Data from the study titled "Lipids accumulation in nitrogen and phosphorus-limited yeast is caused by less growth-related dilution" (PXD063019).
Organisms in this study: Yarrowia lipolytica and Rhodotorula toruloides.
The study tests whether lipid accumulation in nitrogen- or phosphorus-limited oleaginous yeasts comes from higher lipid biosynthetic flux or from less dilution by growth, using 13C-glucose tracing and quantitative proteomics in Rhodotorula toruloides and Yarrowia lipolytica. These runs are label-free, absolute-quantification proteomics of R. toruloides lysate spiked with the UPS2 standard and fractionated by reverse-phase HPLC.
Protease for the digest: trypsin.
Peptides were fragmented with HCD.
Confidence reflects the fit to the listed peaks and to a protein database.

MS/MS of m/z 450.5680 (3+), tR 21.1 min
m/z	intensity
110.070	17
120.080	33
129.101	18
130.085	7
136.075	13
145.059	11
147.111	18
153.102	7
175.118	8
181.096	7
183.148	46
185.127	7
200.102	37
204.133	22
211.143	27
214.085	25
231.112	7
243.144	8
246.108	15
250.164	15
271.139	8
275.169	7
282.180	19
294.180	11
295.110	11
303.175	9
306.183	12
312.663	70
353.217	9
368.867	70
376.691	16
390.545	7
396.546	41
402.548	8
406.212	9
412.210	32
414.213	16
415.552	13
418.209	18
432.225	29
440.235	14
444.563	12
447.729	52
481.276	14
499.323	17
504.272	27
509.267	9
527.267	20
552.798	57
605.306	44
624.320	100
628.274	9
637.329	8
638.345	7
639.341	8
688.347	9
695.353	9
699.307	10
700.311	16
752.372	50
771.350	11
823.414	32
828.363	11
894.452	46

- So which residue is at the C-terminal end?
  R, arginine.

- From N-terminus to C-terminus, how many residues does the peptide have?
  It has 14 residues.

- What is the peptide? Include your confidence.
  SGTPLAAGAPSHQR
Conf.: 99%
Other contenders: nothing close

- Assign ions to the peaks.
  110.070 (Imm-H); 145.059 (b2+); 175.118 (y1+); 183.148 (PL-CO internal); 185.127 (LA internal); 200.102 (AAG internal); 211.143 (PL internal); 246.108 (b3+); 271.139 (AAGA internal); 282.180 (PLA internal); 303.175 (y2+); 312.663 (y5++); 353.217 (PLAA internal); 368.867 (y11+++); 376.691 (y7++); 402.548 (y12+++); 412.210 (y8++); 440.235 (y3+); 444.563 (precursor-H2O+++); 447.729 (y9++); 481.276 (PLAAGA internal); 504.272 (y10++); 509.267 (b6-H2O+); 527.267 (y4+); 552.798 (y11++); 624.320 (y5+); 637.329 (b8-H2O+); 695.353 (y6+); 752.372 (y7+); 894.452 (y9+)